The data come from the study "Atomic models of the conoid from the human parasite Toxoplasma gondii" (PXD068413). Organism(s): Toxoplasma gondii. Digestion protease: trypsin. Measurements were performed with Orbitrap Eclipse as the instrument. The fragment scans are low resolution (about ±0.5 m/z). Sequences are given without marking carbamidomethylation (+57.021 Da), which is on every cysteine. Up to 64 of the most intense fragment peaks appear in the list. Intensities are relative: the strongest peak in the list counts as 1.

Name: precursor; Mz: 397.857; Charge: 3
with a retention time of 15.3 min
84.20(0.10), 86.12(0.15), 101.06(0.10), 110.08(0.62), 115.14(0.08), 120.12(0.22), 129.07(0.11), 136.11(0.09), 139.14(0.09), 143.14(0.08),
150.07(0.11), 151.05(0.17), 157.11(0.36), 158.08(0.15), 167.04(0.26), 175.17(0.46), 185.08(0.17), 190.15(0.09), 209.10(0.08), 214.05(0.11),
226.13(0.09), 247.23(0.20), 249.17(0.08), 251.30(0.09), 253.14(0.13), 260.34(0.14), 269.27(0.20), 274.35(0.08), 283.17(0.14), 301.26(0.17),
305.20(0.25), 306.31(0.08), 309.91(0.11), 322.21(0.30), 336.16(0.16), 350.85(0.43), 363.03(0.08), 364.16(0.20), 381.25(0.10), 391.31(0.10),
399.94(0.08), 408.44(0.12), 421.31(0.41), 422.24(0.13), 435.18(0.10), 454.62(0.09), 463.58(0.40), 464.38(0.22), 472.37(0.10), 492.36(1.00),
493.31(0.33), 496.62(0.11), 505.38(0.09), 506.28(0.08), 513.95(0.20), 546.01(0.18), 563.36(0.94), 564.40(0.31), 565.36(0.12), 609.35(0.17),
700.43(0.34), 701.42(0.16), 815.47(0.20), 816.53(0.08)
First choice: TM[Oxidation]QDHAAVFR, probability 0.99
Elemental formula: C50H78N16O16S; Theoretical neutral mass: 1190.5502 Da; Cleavages seen: 9 of 9; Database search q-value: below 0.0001; Taxon: Toxoplasma gondii
Marked peaks:
84.20(0.10) "none", 86.12(0.15) "none", 101.06(0.10) "none", 110.08(0.62) "imm. H", 115.14(0.08) "none", 120.12(0.22) "imm. F", 129.07(0.11) "none", 136.11(0.09) "none", 139.14(0.09) "none", 143.14(0.08) "none",
150.07(0.11) "none", 151.05(0.17) "none", 157.11(0.36) "y1-18", 158.08(0.15) "none", 167.04(0.26) "none", 175.17(0.46) "y1", 185.08(0.17) "none", 190.15(0.09) "none", 209.10(0.08) "none", 214.05(0.11) "none",
226.13(0.09) "none", 247.23(0.20) "none", 249.17(0.08) "b2", 251.30(0.09) "none", 253.14(0.13) "none", 260.34(0.14) "none", 269.27(0.20) "none", 274.35(0.08) "none", 283.17(0.14) "none", 301.26(0.17) "none",
305.20(0.25) "y2-17", 306.31(0.08) "none", 309.91(0.11) "none", 322.21(0.30) "y2", 336.16(0.16) "none", 350.85(0.43) "y6(2+) or b6(2+)", 363.03(0.08) "none", 364.16(0.20) "none", 381.25(0.10) "none", 391.31(0.10) "none",
399.94(0.08) "none", 408.44(0.12) "y7(2+)", 421.31(0.41) "y3", 422.24(0.13) "y3 M+1", 435.18(0.10) "none", 454.62(0.09) "none", 463.58(0.40) "none", 464.38(0.22) "none", 472.37(0.10) "y8(2+)", 492.36(1.00) "y4",
493.31(0.33) "y4 M+1", 496.62(0.11) "none", 505.38(0.09) "none", 506.28(0.08) "none", 513.95(0.20) "none", 546.01(0.18) "y9(2+)", 563.36(0.94) "y5", 564.40(0.31) "y5 M+1", 565.36(0.12) "none", 609.35(0.17) "none",
700.43(0.34) "y6", 701.42(0.16) "y6 M+1", 815.47(0.20) "y7", 816.53(0.08) "y7 M+1"